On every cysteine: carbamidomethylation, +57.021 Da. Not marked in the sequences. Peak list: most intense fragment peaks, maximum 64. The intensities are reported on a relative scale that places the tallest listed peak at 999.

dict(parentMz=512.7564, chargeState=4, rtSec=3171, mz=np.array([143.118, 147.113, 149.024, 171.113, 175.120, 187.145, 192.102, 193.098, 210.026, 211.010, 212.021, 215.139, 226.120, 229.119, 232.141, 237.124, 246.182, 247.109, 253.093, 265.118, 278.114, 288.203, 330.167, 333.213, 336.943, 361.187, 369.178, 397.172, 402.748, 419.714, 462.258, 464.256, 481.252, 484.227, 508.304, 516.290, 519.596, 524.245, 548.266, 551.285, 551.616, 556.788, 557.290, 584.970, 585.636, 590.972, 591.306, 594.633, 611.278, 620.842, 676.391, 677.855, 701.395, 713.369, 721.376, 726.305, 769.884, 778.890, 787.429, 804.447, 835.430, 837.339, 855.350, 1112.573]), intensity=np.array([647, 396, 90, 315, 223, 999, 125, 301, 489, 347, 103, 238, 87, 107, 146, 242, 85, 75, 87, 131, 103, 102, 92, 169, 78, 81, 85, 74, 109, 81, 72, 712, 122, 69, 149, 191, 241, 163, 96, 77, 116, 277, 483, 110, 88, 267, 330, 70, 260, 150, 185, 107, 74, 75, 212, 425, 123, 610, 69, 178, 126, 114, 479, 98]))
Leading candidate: GGYTLDSNKGGGHQTLESVK
Assignment confidence: firm, 99%
Modifications: none | Elemental formula: C86H138N26O32 | Calculated mass: 2046.9970 Da | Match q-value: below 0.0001
Ions assigned: 147.113 (y1), 246.182 (y2), 278.114 (b3), 330.167 (TLD internal), 333.213 (y3), 462.258 (y4), 481.252 (y14^3), 519.596 (y15^3), 556.788 (y11^2), 557.290 (y16^3), 590.972 (y17^3), 591.306 (y17^3 iso1), 620.842 (y12^2), 676.391 (y6), 677.855 (y13^2), 721.376 (y14^2), 769.884 (y15-H2O^2), 778.890 (y15^2), 787.429 (y7-NH3), 804.447 (y7), 835.430 (y16^2), 1112.573 (y11)

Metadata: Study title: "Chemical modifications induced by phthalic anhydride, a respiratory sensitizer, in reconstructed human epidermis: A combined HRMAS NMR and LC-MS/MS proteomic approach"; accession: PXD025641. Sampled organism(s): Homo sapiens. Sample conditions: material: reconstructed human epidermis. Protease used: trypsin. Note that the instrument was Q Exactive HF.